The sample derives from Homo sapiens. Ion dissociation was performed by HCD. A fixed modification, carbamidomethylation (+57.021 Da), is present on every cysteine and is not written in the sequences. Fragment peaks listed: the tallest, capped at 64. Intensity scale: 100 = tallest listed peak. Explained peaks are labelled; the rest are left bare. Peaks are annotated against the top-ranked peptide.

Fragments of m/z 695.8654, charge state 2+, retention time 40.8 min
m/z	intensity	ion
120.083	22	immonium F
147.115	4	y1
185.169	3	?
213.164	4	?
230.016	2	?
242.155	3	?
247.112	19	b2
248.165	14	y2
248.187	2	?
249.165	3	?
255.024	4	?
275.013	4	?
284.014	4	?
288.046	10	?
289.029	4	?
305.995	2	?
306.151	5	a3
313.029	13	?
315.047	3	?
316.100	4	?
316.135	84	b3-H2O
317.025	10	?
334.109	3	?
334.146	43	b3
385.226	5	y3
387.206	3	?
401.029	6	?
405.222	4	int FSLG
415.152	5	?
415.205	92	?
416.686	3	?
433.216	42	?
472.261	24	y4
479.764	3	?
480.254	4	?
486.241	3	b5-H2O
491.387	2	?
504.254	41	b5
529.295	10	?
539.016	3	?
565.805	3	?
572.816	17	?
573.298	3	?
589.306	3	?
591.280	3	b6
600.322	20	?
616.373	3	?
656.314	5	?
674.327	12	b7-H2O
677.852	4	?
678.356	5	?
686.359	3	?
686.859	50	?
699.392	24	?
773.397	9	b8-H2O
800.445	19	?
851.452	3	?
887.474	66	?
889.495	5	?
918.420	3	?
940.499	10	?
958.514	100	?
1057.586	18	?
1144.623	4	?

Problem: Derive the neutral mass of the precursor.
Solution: Neutral mass = 2 × (m/z − 1.00728) = 1389.716 Da.

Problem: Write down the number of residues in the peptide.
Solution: Residue count: 13.

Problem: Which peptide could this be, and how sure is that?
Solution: [Acetyl]-GFSLGSTVKSHTK
How sure: very strong, 99%
Not ruled out: none found

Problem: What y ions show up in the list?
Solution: y1, y2, y3 and y4.

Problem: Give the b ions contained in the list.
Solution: b2, b3, b5 and b6.